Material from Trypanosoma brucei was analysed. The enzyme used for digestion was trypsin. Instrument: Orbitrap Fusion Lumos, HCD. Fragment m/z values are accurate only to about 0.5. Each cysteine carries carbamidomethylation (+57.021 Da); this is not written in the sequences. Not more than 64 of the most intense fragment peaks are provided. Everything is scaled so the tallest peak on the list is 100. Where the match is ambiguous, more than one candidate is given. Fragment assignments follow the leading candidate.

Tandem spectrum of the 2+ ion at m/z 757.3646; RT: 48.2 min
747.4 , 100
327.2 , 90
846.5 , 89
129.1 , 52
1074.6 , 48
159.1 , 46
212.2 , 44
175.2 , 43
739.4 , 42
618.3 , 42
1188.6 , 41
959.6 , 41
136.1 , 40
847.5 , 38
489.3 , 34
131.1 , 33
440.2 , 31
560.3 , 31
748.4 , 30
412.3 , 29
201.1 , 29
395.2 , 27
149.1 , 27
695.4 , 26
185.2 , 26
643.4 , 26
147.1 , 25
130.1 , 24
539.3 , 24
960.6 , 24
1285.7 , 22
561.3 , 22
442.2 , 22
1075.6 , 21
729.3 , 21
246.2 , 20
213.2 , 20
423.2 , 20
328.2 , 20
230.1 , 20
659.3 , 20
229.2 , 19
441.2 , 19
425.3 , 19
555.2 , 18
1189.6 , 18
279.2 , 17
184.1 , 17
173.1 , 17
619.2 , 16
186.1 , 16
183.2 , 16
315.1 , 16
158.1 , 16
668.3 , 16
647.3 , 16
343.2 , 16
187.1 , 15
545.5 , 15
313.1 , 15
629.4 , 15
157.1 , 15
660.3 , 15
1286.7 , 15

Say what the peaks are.
175.2	y1 +R
489.3	y4 +ANE
618.3	y5 +E
747.4	y6 +E
846.5	y7 +V
959.6	y8 +L
1074.6	y9 +D
1188.6	y10 +N
1285.7	y11 +P
643.4	y11++
229.2	b2 +LD
440.2	b4 +PN
555.2	b5 +D
668.3	b6 +L
157.1	y1-H2O
158.1	y1-NH3
729.3	y6-H2O
423.2	b4-NH3
201.1	a2
412.3	a4
619.2	y5 isotope
847.5	y7 isotope
960.6	y8 isotope
1075.6	y9 isotope
1189.6	y10 isotope
1286.7	y11 isotope

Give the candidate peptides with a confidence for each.
#1 LDPNDLVEEANER 0.99

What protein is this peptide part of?
Dynein heavy chain, putative (30J2.85, Q585U4), residues 730 to 742.

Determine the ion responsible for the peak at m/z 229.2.
m/z 229.2 is b2: the first 2 residues (LD), charge 1+.

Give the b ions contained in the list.
b2, b4, b5 and b6.